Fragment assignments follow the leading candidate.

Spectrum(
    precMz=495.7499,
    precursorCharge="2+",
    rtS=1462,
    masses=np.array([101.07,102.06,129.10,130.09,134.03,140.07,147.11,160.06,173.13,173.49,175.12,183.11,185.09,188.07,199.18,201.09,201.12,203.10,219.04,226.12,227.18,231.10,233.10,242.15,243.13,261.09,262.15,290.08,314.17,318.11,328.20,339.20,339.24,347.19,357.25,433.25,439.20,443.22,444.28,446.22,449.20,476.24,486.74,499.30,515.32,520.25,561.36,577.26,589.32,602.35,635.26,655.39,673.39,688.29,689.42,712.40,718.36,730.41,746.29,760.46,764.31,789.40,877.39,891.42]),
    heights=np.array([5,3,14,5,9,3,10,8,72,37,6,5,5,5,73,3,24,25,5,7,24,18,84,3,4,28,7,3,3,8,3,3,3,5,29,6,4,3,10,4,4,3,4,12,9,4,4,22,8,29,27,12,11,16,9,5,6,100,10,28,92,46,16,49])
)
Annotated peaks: y(1) +K 147.11, y(3) +PL 357.25, y(4) +S 444.28, y(5) +A 515.32, y(6) +S 602.35, y(7) +A 673.39, y(8) +G 730.41, y(9) +C(cm) 891.42, y(9)^2 446.22, b(2) +VC(cm) 261.09, b(3) +G 318.11, y(1)-18 129.10, y(1)-17 130.09, y(3)-18 339.24, y(8)-18 712.40, a(2) 233.10, int(C(cm)GA) 290.08
Best candidate: VC(cm)GASASPLK
Chance of being right: 99%
Modified residues: carboxymethylation on C2 | Theoretical neutral mass: 989.4852 Da | Precursor error: +0.1 ppm | Matched intensity: 36% | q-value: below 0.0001 | Neutral mass: 989.485 Da
Likely interfering peptide: TVAELEAEK [z=2] - b(2) 201.12, y(3) 347.19, y(4) 476.24, y(5) 589.32, y(6) 718.36, y(7) 789.40

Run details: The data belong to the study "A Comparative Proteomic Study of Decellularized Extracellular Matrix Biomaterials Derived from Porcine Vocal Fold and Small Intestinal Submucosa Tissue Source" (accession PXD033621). Sample from Sus scrofa. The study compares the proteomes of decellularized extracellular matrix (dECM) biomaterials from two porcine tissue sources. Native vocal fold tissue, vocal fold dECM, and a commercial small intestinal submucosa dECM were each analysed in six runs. Recorded for this sample: material: vocal fold; treatment: native (not decellularized). The digest was prepared with trypsin. Analysis was carried out on Orbitrap Fusion.